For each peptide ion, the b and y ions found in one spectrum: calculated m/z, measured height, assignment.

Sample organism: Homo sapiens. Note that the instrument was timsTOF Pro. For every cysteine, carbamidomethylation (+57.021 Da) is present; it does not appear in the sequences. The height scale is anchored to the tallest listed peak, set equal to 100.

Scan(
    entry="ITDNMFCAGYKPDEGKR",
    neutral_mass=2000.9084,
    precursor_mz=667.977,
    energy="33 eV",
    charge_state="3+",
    peak_mz=[360.235, 444.209, 489.278, 640.806, 701.358, 714.340, 829.453, 836.882, 894.396, 944.919, 992.516, 1049.537, 1120.575, 1173.470, 1427.674],
    y=[38, 45, 30, 27, 53, 100, 16, 33, 51, 47, 52, 41, 20, 16, 16],
    label=["y3", "b4", "y4", "y11^2", "y6", "y12^2", "y7", "y14^2", "y15^2", "y16^2", "y8", "y9", "y10", "b10", "y12"]
)

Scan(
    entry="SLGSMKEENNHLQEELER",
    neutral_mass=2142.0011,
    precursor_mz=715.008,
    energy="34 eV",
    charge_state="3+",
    peak_mz=[345.177, 417.246, 546.288, 614.275, 670.817, 675.331, 734.846, 803.389, 834.403, 899.923, 916.473, 971.950, 1090.483],
    y=[33, 37, 14, 40, 100, 48, 5, 51, 37, 30, 28, 57, 36],
    label=["b4", "y3", "y4", "b11^2", "b12^2", "y5", "b13^2", "y6", "y13^2", "y14^2", "y7", "y16^2", "b10"]
)

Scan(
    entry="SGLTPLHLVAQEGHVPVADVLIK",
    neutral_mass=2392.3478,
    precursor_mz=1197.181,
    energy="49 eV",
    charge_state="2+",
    peak_mz=[587.376, 706.388, 757.482, 819.472, 854.535, 1303.700],
    y=[82, 77, 79, 76, 100, 53],
    label=["y5", "b7", "y7", "b8", "y8", "b13"]
)

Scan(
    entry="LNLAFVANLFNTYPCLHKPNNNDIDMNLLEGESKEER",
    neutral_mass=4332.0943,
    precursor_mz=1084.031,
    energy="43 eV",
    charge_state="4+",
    peak_mz=[412.255, 559.324, 658.392, 729.429, 777.374, 946.439, 963.438, 1076.522, 1109.008, 1189.606],
    y=[48, 64, 100, 52, 51, 76, 44, 80, 80, 44],
    label=["b4", "b5", "b6", "b7", "y6", "y16^2", "y8", "y9", "y19^2", "y10"]
)

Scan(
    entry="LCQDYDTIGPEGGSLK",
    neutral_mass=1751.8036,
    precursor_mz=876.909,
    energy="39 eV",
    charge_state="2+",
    peak_mz=[687.367, 744.389, 795.298, 857.473, 958.520, 1073.547],
    y=[100, 44, 70, 43, 47, 80],
    label=["y7", "y8", "b6", "y9", "y10", "y11"]
)